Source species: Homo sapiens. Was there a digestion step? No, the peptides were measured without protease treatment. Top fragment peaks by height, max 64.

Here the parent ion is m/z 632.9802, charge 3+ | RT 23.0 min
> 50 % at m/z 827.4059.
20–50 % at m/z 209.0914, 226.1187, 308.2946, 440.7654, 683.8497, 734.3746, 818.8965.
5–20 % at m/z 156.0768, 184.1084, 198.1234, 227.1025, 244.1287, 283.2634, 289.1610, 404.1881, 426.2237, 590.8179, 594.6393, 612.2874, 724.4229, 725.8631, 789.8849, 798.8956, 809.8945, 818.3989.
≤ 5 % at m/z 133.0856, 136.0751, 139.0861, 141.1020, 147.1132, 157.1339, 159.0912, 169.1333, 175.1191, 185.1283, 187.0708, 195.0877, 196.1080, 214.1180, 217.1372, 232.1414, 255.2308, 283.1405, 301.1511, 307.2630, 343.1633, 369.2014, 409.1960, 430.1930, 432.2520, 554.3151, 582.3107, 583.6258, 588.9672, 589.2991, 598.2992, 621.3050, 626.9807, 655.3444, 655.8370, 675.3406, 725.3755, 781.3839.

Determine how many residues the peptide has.
The peptide has 18 residues.

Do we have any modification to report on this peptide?
No, none.

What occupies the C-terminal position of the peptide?
Residue: glycine (G).

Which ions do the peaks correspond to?
232.1414 = y_2+, 369.2014 = y_3+, 426.2237 = y_4+, 554.3151 = y_5+, 724.4229 = y_7+, 440.7654 = y_8++, 590.8179 = y_11++, 655.3444 = y_12++, 683.8497 = y_13++, 734.3746 = y_14++, 798.8956 = y_15++, 827.4059 = y_16++, 594.6393 = y_17+++, 244.1287 = b_2+, 301.1511 = b_3+, 430.1930 = b_4+, 409.1960 = y_4-NH3+, 432.2520 = y_8-NH3++, 582.3107 = y_11-NH3++, 675.3406 = y_13-NH3++, 725.3755 = y_14-H2O++, 725.8631 = y_14-NH3++, 789.8849 = y_15-H2O++, 818.3989 = y_16-H2O++, 818.8965 = y_16-NH3++, 226.1187 = b_2-H2O+, 227.1025 = b_2-NH3+, 283.1405 = b_3-H2O+, 626.9807 = precursor-H2O+++, 187.0708 = internal GE, 195.0877 = internal GH

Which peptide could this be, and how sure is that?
{"DKGETGEQGDRGIKGHRG": "99%"}